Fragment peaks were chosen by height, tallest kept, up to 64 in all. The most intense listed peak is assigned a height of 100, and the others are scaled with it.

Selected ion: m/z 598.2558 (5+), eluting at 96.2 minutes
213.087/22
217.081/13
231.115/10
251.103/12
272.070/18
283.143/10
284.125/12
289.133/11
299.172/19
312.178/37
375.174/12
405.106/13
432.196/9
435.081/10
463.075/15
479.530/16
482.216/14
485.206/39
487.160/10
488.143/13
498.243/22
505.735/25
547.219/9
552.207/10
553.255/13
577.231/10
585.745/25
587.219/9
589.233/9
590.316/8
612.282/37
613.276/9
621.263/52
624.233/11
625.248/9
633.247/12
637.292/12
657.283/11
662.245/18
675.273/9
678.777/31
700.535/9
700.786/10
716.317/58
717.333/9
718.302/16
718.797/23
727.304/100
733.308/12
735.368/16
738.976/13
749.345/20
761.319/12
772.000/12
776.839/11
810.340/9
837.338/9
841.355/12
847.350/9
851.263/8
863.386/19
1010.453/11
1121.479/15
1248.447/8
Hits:
1. GIQC(cam)TDVDEC(cam)KEVPDAC(cam)FNHNGEHR, 0.99
Cleavages seen: 15 of 24; Organism: Homo sapiens; Precursor neutral mass: 2986.243 Da
Annotation:
213.087/22 <internal-PD>
217.081/13 <internal-TD>
231.115/10 <none>
251.103/12 <none>
272.070/18 <none>
283.143/10 <none>
284.125/12 <internal-PDA>
289.133/11 <internal-C(cam)K>
299.172/19 <b3>
312.178/37 <y2>
375.174/12 <y6(2+)>
405.106/13 <internal-DEC(cam)>
432.196/9 <y7(2+)>
435.081/10 <none>
463.075/15 <none>
479.530/16 <none>
482.216/14 <none>
485.206/39 <y12(3+)>
487.160/10 <none>
488.143/13 <none>
498.243/22 <y4>
505.735/25 <y8(2+)>
547.219/9 <internal-EC(cam)KE>
552.207/10 <none>
553.255/13 <none>
577.231/10 <y9-NH3(2+)>
585.745/25 <y9(2+)>
587.219/9 <none>
589.233/9 <none>
590.316/8 <none>
612.282/37 <y5>
613.276/9 <none>
621.263/52 <y10(2+)>
624.233/11 <none>
625.248/9 <none>
633.247/12 <none>
637.292/12 <none>
657.283/11 <y16(3+)>
662.245/18 <none>
675.273/9 <b6>
678.777/31 <y11(2+)>
700.535/9 <none>
700.786/10 <none>
716.317/58 <none>
717.333/9 <none>
718.302/16 <b12(2+)>
718.797/23 <y12-NH3(2+)>
727.304/100 <y12(2+)>
733.308/12 <none>
735.368/16 <none>
738.976/13 <none>
749.345/20 <y6>
761.319/12 <none>
772.000/12 <none>
776.839/11 <y13(2+)>
810.340/9 <none>
837.338/9 <none>
841.355/12 <y14(2+)>
847.350/9 <none>
851.263/8 <none>
863.386/19 <y7>
1010.453/11 <y8>
1121.479/15 <none>
1248.447/8 <none>

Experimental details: Origin (species): Homo sapiens. Conditions of this sample: material: peripheral blood mononuclear cell nuclear extract; treatment: none (nuclear proteome); extract: nuclear extract, FASP digest; method: label-free, UPS2 spike-in. Ions fragmented via HCD.